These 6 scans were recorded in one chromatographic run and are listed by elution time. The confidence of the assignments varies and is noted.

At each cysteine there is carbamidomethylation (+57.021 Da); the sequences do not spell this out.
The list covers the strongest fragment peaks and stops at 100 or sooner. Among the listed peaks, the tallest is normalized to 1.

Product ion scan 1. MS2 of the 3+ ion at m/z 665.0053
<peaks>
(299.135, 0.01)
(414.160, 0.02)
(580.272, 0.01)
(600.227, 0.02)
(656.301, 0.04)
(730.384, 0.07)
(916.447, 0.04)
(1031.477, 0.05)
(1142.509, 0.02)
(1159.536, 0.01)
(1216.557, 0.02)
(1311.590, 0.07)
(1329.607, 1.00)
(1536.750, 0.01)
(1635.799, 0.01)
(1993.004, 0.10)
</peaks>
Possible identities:
* LSEKPLHCIHQEYPNK [weak, 60%]
Fragment assignments: 1635.799 -> b13, 1993.004 -> precursor

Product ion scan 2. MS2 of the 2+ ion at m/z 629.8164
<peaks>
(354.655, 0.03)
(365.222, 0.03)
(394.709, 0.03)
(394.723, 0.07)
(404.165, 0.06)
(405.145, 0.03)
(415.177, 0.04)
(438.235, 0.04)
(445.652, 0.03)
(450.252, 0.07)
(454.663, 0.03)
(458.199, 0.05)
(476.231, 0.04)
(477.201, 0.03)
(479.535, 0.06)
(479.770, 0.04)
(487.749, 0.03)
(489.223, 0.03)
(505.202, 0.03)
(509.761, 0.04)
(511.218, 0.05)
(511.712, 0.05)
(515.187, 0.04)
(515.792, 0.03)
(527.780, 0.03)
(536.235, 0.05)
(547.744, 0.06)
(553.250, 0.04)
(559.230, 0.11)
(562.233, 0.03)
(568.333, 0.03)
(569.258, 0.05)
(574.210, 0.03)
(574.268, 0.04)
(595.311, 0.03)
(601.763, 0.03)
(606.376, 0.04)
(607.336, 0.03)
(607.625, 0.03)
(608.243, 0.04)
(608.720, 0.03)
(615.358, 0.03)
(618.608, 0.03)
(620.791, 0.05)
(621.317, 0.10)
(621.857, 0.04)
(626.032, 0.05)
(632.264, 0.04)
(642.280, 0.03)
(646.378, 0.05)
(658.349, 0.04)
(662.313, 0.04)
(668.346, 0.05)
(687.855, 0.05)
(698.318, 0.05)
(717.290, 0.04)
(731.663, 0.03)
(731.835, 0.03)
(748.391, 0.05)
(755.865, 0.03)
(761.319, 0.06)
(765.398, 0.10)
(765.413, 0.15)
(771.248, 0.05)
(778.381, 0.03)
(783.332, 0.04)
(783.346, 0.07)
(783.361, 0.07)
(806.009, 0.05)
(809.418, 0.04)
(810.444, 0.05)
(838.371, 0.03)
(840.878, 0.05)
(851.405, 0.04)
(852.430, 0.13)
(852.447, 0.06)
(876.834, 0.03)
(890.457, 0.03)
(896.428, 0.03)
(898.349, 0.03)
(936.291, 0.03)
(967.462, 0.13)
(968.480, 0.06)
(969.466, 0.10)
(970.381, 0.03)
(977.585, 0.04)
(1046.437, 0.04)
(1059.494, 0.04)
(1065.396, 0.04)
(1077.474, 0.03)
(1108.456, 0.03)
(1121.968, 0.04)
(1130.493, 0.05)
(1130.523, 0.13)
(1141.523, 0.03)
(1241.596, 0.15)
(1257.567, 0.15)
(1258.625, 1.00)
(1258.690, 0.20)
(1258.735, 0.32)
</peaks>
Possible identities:
* KYDSPAFFQR [strong, 90%]
Fragment assignments: 450.252 -> y3, 477.201 -> b4-NH3, 662.313 -> b6, 668.346 -> y5, 748.391 -> y6-NH3, 765.398 -> y6, 852.430 -> y7, 967.462 -> y8, 1130.523 -> y9, 1258.625 -> precursor

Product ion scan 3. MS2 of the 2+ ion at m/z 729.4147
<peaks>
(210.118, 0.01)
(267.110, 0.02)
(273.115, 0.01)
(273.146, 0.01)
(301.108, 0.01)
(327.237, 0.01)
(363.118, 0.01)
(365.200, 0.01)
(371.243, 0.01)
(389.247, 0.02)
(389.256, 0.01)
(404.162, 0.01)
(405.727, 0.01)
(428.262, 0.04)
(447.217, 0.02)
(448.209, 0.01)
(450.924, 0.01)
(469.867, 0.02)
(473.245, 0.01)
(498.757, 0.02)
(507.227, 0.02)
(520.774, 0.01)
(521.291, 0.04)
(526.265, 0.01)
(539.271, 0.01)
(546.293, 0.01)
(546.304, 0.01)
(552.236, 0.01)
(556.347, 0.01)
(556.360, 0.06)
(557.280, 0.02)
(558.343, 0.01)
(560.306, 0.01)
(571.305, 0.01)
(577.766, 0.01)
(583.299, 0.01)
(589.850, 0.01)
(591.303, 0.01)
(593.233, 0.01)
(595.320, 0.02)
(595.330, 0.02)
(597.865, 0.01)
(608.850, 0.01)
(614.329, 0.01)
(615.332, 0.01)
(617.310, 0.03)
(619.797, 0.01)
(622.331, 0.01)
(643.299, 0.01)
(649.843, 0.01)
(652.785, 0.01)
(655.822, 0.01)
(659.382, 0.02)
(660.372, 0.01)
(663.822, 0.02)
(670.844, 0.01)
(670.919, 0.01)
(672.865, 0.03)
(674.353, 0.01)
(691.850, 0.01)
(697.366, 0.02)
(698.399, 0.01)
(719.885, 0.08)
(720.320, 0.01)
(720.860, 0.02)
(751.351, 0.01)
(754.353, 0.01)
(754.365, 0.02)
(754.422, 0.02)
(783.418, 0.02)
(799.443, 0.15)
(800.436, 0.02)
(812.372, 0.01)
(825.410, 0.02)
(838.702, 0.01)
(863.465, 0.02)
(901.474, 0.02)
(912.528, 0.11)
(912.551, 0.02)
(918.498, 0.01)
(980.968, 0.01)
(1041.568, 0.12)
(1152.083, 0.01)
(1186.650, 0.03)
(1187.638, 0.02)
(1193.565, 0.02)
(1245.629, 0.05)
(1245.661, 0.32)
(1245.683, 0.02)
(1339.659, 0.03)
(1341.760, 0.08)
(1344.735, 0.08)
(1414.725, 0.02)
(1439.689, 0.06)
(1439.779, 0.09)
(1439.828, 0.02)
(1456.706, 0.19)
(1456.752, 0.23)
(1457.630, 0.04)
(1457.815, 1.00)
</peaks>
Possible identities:
* LVGFELQDKGVPR [very strong, 99%]
Fragment assignments: 371.243 -> y3, 428.262 -> y4, 521.291 -> y9^2, 546.293 -> b5, 556.360 -> y5, 614.329 -> y11-H2O^2, 659.382 -> b6, 672.865 -> y12^2, 799.443 -> y7, 912.528 -> y8, 1041.568 -> y9, 1186.650 -> b11, 1245.661 -> y11, 1344.735 -> y12, 1457.815 -> precursor

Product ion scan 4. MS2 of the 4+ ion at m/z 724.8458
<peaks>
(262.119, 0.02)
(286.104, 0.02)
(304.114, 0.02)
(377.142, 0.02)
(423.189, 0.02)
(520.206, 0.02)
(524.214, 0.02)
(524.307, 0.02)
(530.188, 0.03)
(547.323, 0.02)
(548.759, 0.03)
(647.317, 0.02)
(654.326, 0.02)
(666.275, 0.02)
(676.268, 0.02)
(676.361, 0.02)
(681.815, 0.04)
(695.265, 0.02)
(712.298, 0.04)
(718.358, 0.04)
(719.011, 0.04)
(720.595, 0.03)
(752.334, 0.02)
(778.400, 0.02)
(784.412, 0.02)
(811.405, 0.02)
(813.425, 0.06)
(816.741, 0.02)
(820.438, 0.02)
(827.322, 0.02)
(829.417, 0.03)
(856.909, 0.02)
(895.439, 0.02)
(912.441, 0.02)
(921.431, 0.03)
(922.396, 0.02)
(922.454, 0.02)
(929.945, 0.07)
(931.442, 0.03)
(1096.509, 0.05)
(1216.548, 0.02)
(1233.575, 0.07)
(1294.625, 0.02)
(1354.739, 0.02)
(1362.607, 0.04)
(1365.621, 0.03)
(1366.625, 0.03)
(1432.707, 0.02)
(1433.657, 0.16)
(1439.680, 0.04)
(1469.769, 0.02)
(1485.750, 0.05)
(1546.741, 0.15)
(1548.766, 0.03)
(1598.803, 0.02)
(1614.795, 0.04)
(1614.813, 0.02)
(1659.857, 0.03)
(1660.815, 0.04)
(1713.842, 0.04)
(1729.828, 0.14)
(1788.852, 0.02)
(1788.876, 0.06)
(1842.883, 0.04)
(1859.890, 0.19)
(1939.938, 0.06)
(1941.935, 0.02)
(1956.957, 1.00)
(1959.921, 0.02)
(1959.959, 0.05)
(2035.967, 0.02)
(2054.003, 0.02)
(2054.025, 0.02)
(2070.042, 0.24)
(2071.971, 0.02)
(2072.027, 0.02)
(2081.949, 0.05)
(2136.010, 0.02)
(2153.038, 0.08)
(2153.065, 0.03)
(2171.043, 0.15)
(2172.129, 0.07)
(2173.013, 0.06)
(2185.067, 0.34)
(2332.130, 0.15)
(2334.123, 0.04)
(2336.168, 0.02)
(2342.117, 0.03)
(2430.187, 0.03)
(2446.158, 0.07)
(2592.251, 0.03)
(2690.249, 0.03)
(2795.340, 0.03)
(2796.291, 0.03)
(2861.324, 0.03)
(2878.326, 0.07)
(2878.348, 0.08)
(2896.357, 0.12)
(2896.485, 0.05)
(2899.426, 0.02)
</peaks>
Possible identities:
* TSDFNFDLPAELLAEHPSEHRDEAR [very strong, 99%]
Fragment assignments: 262.119 -> int. FN, 286.104 -> b3-H2O, 304.114 -> b3, 524.214 -> int. DFNF, 524.307 -> int. PAELL, 548.759 -> y9^2, 681.815 -> y11^2, 695.265 -> b6-NH3, 712.298 -> b6, 720.595 -> precursor-NH3^4, 827.322 -> b7, 912.441 -> y7, 921.431 -> y16-H2O^2, 922.396 -> b8-H2O, 1096.509 -> y9, 1216.548 -> y10-NH3, 1233.575 -> y10, 1362.607 -> y11, 1433.657 -> y12, 1546.741 -> y13, 1788.852 -> y15, 1842.883 -> y16-NH3, 1859.890 -> y16, 1939.938 -> y17-NH3, 1956.957 -> y17, 2070.042 -> y18, 2185.067 -> y19, 2332.130 -> y20, 2446.158 -> y21, 2690.249 -> y23-H2O, 2795.340 -> y24, 2896.357 -> precursor

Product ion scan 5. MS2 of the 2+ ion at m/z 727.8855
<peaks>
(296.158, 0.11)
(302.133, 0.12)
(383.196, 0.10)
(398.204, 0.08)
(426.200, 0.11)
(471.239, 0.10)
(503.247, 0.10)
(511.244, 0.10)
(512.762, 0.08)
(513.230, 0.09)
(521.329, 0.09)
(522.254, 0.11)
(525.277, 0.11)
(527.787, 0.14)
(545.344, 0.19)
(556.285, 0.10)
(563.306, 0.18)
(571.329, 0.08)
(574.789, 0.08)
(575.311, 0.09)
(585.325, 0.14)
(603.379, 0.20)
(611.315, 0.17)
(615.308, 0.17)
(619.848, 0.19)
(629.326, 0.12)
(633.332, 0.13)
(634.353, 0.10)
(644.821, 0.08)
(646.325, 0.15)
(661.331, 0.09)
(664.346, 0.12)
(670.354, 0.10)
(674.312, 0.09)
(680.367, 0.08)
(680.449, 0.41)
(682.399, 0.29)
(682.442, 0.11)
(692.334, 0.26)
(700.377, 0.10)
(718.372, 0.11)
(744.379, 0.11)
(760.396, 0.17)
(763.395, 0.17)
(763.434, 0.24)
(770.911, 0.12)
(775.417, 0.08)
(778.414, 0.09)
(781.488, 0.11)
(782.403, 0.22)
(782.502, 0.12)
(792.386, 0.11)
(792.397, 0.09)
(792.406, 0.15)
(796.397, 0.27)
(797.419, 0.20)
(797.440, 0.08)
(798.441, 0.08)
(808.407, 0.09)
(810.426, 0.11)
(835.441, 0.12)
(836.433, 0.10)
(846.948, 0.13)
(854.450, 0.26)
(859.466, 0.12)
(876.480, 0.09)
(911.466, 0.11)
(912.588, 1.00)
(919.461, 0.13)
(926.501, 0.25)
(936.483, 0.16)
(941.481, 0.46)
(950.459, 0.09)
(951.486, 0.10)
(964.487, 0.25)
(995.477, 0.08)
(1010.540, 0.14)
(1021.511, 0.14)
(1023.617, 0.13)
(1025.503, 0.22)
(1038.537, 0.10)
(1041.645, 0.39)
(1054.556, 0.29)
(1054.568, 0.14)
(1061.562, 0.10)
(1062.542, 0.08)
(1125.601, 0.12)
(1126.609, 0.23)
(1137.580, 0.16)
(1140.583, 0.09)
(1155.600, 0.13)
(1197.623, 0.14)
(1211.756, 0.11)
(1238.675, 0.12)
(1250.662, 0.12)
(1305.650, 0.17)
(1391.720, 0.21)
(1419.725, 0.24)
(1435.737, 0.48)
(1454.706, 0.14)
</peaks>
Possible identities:
* DALTQYKLEFNL [very strong, 99%]
Fragment assignments: 383.196 -> b4-H2O, 511.244 -> b5-H2O, 522.254 -> y4, 527.787 -> y8^2, 670.354 -> y11^2, 674.312 -> b6-H2O, 692.334 -> b6, 763.434 -> y6, 926.501 -> y7, 1054.556 -> y8, 1062.542 -> b9, 1137.580 -> y9-H2O, 1155.600 -> y9, 1250.662 -> y10-H2O, 1305.650 -> b11-H2O

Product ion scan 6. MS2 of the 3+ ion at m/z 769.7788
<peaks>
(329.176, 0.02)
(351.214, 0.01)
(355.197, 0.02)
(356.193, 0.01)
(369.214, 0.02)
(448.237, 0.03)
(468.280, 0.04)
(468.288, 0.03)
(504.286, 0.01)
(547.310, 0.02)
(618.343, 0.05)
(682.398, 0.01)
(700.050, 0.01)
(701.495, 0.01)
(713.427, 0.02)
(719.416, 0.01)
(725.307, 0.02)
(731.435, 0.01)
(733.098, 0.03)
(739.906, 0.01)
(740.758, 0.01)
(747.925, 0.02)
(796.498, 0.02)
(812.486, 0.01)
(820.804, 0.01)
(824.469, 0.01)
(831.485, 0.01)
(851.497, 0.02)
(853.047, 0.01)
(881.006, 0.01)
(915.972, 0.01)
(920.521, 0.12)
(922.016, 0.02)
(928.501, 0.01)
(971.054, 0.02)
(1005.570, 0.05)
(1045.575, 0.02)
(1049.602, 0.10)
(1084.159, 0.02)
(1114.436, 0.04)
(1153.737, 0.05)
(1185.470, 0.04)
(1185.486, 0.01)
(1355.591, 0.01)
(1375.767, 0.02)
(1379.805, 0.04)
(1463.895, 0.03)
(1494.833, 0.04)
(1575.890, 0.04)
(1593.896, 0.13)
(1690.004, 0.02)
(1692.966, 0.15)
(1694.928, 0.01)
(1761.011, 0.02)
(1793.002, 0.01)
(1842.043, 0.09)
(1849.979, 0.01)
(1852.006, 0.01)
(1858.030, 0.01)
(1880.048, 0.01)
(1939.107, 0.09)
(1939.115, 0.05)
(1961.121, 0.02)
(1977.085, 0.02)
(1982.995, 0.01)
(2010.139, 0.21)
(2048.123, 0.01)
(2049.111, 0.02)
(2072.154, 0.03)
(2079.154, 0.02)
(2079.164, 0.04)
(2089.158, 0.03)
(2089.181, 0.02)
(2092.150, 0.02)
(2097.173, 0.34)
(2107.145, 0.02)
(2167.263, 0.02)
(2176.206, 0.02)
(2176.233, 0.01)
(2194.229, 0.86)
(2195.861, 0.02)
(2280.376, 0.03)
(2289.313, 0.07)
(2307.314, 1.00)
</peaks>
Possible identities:
* LPSAVFVVDILREHIAVTEAK [very strong, 99%]
Fragment assignments: 355.197 -> int. PSAV, 369.214 -> b4, 448.237 -> y4, 468.280 -> b5, 547.310 -> y5, 618.343 -> y6, 713.427 -> y7-H2O, 731.435 -> y7, 747.925 -> y13^2, 881.006 -> b16^2, 920.521 -> y16^2, 922.016 -> b17-NH3^2, 1005.570 -> y18^2, 1045.575 -> b19^2, 1379.805 -> y12, 1494.833 -> y13, 1575.890 -> y14-H2O, 1593.896 -> y14, 1692.966 -> y15, 1761.011 -> b16, 1842.043 -> b17-H2O, 1939.107 -> y17, 1961.121 -> b18, 2010.139 -> y18, 2072.154 -> b19-H2O, 2079.164 -> y19-H2O, 2097.173 -> y19, 2176.206 -> y20-H2O, 2194.229 -> y20, 2307.314 -> precursor

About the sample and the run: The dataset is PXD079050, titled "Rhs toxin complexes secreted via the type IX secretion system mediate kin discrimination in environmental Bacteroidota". The sample comes from Chryseobacterium nematophagum. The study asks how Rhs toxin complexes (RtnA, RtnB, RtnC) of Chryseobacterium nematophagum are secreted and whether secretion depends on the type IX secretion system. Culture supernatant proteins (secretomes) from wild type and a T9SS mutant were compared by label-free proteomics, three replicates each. Sample details: material: culture supernatant (secreted proteins); time: overnight culture; extract: TCA precipitation. The proteins were cleaved with trypsin. Data were collected on timsTOF HT.